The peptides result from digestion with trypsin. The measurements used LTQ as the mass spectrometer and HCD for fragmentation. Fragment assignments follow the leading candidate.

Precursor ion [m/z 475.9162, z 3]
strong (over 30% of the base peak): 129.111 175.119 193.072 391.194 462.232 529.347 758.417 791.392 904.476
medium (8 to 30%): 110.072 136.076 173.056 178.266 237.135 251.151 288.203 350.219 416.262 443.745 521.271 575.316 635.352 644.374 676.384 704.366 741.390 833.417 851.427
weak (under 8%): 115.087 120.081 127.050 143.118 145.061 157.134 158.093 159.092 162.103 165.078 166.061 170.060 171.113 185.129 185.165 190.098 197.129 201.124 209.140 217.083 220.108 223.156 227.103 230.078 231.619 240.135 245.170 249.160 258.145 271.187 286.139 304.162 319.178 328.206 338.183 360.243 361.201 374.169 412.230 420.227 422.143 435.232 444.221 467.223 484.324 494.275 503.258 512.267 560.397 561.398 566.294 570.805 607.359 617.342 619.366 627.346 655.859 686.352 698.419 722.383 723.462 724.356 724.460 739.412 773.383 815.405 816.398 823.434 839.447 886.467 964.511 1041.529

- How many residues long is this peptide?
  Its length is 13 residues.

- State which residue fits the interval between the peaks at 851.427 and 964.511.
  The interval measures 113.084 and matches leucine or isoleucine (L/I), residue mass 113.084.

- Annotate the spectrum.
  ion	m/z
y1	175.12
y2	304.16
y3	391.19
y4	462.23
y4²⁺	231.62
y5	575.32
y7	791.39
y8	904.48
y9	1041.53
y9²⁺	521.27
y10²⁺	570.81
y11²⁺	627.35
y12²⁺	655.86
b2	173.06
b3	286.14
b6	635.35
b7	722.38
b8	851.43
b9	964.51
y1-NH3	158.09
y3-NH3	374.17
y4-H2O	444.22
y6-H2O	686.35
y7-H2O	773.38
y8-H2O	886.47
y9-H2O²⁺	512.27
b6-H2O	617.34
b8-H2O	833.42
a2	145.06
a3	258.15
a6	607.36
a8	823.43
internal GL-CO	143.12
internal LA-CO	157.13
internal GL	171.11
internal LA	185.13
internal IS	201.12
internal VH-CO	209.14
internal SQ(deam)	217.08
internal HI-CO	223.16
internal VH	237.14
internal HI	251.15
internal HIS	338.18
internal LVH	350.22
internal HISQ(deam)	467.22
imm H	110.07

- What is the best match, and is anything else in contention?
  DGLVHISQ(deam)LASER (0.99)

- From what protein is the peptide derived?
  Polyribonucleotide nucleotidyltransferase (pnp, Q2KE00), residues 647 to 659.